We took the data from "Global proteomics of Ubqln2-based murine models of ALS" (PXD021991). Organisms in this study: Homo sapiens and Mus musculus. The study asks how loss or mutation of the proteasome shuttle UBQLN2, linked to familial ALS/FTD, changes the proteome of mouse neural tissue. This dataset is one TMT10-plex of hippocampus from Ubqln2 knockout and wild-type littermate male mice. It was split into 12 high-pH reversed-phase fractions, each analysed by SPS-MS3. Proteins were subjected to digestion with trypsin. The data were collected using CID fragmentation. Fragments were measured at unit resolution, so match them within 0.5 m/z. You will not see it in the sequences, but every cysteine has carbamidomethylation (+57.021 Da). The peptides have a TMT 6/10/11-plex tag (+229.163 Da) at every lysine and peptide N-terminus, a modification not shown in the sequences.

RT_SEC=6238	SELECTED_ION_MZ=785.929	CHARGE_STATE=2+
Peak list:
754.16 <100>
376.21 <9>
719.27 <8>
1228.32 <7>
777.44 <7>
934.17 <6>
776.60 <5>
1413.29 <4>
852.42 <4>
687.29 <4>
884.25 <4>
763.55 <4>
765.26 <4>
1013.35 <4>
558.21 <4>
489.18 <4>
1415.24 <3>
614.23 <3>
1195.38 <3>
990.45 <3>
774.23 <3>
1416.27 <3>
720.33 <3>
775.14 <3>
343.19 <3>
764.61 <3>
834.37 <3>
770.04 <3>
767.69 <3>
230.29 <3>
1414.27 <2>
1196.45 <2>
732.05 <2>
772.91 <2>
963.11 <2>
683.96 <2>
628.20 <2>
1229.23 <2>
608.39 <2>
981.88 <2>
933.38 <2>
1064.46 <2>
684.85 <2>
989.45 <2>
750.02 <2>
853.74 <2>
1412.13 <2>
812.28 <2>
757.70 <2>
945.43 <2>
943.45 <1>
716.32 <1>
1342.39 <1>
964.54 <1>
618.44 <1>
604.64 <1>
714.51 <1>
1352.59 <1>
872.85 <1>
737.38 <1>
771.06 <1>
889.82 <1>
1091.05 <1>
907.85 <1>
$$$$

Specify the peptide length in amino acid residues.
Peptide length = 9 residues.

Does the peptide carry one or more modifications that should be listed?
No.

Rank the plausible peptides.
ISQEFETMK
Assignment confidence: high
Could also be: none

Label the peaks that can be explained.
{"376.21": "y1+", "719.27": "y4-H2O+", "1228.32": "y8+", "687.29": "b4+", "884.25": "y5+", "1013.35": "y6+", "558.21": "b3+", "489.18": "y2-H2O+", "1195.38": "b8+", "343.19": "b1+", "834.37": "b5+", "1196.45": "b8+ 13C", "1229.23": "y8+ 13C", "608.39": "y3+", "1064.46": "b7+"}

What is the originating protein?
GRIP and coiled-coil domain-containing protein 2 (Gcc2, Q8CHG3, Mus musculus), residues 496 to 504.

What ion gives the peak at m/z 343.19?
Peak at m/z 343.19, assigned b1+: the first residue (I), charge 1+.

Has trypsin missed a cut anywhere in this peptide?
No missed sites.

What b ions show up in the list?
b1, b3, b4, b5, b7 and b8.